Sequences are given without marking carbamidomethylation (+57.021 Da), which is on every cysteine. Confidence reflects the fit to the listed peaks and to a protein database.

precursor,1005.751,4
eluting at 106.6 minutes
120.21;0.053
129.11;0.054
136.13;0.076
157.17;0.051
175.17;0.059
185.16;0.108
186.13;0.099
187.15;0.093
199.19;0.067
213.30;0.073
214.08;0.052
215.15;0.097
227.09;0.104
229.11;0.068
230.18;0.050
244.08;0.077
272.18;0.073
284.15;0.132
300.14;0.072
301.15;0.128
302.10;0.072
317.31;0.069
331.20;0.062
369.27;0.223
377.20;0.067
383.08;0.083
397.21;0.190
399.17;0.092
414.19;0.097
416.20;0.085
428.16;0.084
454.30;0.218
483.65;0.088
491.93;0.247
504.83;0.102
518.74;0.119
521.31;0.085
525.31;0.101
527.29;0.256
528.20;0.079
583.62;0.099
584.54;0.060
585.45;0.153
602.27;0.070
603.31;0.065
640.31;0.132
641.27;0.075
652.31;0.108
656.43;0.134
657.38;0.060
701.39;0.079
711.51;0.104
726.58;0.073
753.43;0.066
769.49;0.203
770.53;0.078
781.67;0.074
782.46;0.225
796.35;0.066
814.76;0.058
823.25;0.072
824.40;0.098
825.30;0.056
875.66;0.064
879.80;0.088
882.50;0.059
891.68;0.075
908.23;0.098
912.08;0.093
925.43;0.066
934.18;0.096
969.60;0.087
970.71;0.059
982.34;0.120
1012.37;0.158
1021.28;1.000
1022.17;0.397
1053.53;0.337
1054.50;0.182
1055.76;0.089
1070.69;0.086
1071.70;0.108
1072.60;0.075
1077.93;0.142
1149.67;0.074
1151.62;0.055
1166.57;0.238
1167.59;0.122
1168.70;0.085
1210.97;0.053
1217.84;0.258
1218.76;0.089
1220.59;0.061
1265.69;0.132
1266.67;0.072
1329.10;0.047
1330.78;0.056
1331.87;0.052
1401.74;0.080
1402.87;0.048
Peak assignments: 317.31: y3 +GLK, 454.30: y4 +H, 585.45: y5 +M, 656.43: y6 +A, 769.49: y7 +I, 882.50: y8 +L, 969.60: y9 +S, 1070.69: y10 +T, 1217.84: y11 +F, 1330.78: y12 +L, 1401.74: y13 +A, 879.80: y16(2+) +IQD, 908.23: y17(2+) +G, 1021.28: y19(2+) +PE, 1077.93: y20(2+) +I, 521.31: b5, 652.31: b6 +M, 753.43: b7 +T, 377.20: b7(2+), 491.93: b9(2+) +ND, 1053.53: b10 +A, 527.29: b10(2+), 1166.57: b11 +I, 1265.69: b12 +V, 726.58: b14(2+) +DA, 934.18: b18(2+), 129.11: y1-H2O, 1149.67: b11-NH3, 120.21: F immonium, 657.38: y6+i, 770.53: y7+i, 970.71: y9+i, 1054.50: b10+i, 1167.59: b11+i, 1218.76: y11+i, 1266.67: b12+i, 1331.87: y12+i, 1402.87: y13+i
Possible peptides:
1. NVGHLMTNDAIVDADGNEIPEGIQDALFTSLIAMHGLK (prob. 0.99)
Intensity explained: 48%; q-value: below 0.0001; From protein: Malate synthase G (glcB, I7FMS9); Protein positions: 343-380; Protein's organism: Mycolicibacterium smegmatis; Order not fixed by the main ion series: N1-L5, N8-D9, D13-A14, D15-E18, P20-E21, I23-D25, G36-K38

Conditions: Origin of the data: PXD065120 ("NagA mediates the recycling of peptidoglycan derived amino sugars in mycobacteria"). Sample origin: Mycolicibacterium smegmatis. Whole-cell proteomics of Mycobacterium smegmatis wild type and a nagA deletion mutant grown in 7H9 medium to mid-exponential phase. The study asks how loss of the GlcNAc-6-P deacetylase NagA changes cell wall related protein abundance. Recorded for this sample: material: whole cells; medium: Middlebrook 7H9; time: mid-exponential phase (OD600 0.8); genotype: wild type. The protease used was trypsin. The spectra were recorded on Orbitrap Fusion. Fragments were measured at unit resolution, so match them within 0.5 m/z.